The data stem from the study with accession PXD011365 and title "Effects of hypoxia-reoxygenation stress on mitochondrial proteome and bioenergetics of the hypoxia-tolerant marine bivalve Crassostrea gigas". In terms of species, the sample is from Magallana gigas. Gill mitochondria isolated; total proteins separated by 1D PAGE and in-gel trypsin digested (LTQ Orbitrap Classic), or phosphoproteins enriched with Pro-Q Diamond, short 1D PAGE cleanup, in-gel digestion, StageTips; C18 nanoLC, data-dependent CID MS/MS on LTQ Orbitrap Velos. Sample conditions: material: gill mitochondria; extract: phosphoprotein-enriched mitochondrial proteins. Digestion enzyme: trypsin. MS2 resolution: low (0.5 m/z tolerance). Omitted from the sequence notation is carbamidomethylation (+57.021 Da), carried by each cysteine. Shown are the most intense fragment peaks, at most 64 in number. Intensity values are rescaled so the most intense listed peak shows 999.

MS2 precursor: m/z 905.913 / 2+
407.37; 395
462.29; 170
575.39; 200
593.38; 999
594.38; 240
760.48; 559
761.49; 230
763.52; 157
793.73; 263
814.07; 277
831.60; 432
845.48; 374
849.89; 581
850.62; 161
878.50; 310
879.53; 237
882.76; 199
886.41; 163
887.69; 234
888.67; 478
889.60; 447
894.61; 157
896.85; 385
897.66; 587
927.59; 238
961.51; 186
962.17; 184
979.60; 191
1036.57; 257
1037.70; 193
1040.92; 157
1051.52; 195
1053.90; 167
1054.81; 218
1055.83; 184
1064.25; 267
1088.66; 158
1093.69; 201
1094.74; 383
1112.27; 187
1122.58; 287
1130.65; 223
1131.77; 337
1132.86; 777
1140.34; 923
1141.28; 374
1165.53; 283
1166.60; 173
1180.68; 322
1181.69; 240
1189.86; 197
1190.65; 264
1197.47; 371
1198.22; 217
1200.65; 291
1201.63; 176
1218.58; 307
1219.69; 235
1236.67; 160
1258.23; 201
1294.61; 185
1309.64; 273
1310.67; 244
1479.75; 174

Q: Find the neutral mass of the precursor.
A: 1809.811 Da, where the mass equals 2 times (m/z − 1.00728).

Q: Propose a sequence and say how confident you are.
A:
1. IAM(+15.99)NAEEFEGQLESAR (99%)

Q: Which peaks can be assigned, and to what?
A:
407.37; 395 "?"
462.29; 170 "y4+"
575.39; 200 "y5+"
593.38; 999 "?"
594.38; 240 "?"
760.48; 559 "y7+"
761.49; 230 "y7+ isotope"
763.52; 157 "?"
793.73; 263 "?"
814.07; 277 "y14++"
831.60; 432 "?"
845.48; 374 "?"
849.89; 581 "?"
850.62; 161 "?"
878.50; 310 "?"
879.53; 237 "?"
882.76; 199 "?"
886.41; 163 "?"
887.69; 234 "?"
888.67; 478 "?"
889.60; 447 "?"
894.61; 157 "?"
896.85; 385 "precursor-H2O++"
897.66; 587 "?"
927.59; 238 "?"
961.51; 186 "?"
962.17; 184 "?"
979.60; 191 "?"
1036.57; 257 "y9+"
1037.70; 193 "y9+ isotope"
1040.92; 157 "?"
1051.52; 195 "b9+"
1053.90; 167 "?"
1054.81; 218 "?"
1055.83; 184 "?"
1064.25; 267 "?"
1088.66; 158 "?"
1093.69; 201 "?"
1094.74; 383 "?"
1112.27; 187 "?"
1122.58; 287 "?"
1130.65; 223 "?"
1131.77; 337 "?"
1132.86; 777 "?"
1140.34; 923 "?"
1141.28; 374 "?"
1165.53; 283 "y10+"
1166.60; 173 "y10+ isotope"
1180.68; 322 "?"
1181.69; 240 "?"
1189.86; 197 "?"
1190.65; 264 "?"
1197.47; 371 "?"
1198.22; 217 "?"
1200.65; 291 "?"
1201.63; 176 "?"
1218.58; 307 "b11-H2O+"
1219.69; 235 "b11-H2O+ isotope"
1236.67; 160 "b11+"
1258.23; 201 "?"
1294.61; 185 "y11+"
1309.64; 273 "?"
1310.67; 244 "?"
1479.75; 174 "y13+"

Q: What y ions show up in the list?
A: y4, y5, y7, y9, y10, y11, y13 and y14.